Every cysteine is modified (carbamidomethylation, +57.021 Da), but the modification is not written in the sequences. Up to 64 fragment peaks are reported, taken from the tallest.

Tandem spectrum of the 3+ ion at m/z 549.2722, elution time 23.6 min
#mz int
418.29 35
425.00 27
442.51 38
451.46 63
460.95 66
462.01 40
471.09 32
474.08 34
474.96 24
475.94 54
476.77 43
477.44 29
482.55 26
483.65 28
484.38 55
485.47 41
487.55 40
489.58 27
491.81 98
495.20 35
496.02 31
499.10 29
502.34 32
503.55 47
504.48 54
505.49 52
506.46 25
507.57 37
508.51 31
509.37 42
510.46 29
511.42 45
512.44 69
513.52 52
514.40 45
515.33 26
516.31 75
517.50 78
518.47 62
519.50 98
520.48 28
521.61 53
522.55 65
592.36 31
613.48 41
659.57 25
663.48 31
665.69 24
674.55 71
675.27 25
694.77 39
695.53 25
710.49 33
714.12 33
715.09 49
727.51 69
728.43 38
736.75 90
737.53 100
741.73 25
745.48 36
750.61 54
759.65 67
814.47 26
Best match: KEASLTDSSNESLHK (almost certain)
Molecular formula: C67H112N20O28
Calculated mass: 1644.7955 Da
Bonds covered: 8 of 14
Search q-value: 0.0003
Protein: Resistance to glucose repression protein 1 (REG1, Q00816)
Observed mass: 1644.795 Da
Labelled peaks:
y4 484.38
y5 613.48
y6 727.51
y7 814.47
y8++ 451.46
y12++ 659.57
y13++ 694.77
y14++ 759.65
b10++ 517.50
y6 iso1 728.43

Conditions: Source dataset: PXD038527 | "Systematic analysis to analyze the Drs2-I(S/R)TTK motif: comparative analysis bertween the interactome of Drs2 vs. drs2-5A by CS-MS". Species sampled: Saccharomyces cerevisiae. Recorded for this sample: material: cells; treatment: DSSO crosslinking 2.5 mM; extract: GFP-Trap pull-down. The protease used was trypsin. Instrument: LTQ Orbitrap Velos (fragmentation by CID). Fragment tolerance: 0.5 m/z.